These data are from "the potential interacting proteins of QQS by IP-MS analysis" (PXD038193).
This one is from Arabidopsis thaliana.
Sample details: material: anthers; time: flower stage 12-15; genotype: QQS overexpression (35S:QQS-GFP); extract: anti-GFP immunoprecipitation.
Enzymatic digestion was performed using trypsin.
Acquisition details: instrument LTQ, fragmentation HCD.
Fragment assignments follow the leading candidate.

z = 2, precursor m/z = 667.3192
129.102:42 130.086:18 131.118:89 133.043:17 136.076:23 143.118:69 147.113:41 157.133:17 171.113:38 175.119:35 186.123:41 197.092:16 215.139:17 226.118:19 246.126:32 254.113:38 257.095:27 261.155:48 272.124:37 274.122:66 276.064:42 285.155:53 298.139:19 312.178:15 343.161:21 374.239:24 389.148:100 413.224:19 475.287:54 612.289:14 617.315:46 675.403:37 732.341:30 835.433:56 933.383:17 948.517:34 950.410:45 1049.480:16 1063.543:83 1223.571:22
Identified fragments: y1 +R (175.119), y2 +H (312.178), y3 +T (413.224), y5 +GF (617.315), y6 +D (732.341), y7 +W[+31.9898] (950.410), y8 +V (1049.480), b2 +GL (171.113), b3 +N (285.155), y7-NH3 (933.383), a2 (143.118)
Leading candidate: GLNVW[+31.9898]DGFTHR
Posterior probability: 90%
Formula: C59H84N18O18
Theoretical neutral mass: 1332.6211 Da
Share of listed intensity explained: 26%
Bond coverage: 8 of 10
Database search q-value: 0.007
Residues whose order the peaks leave open: G1-L2, G7-F8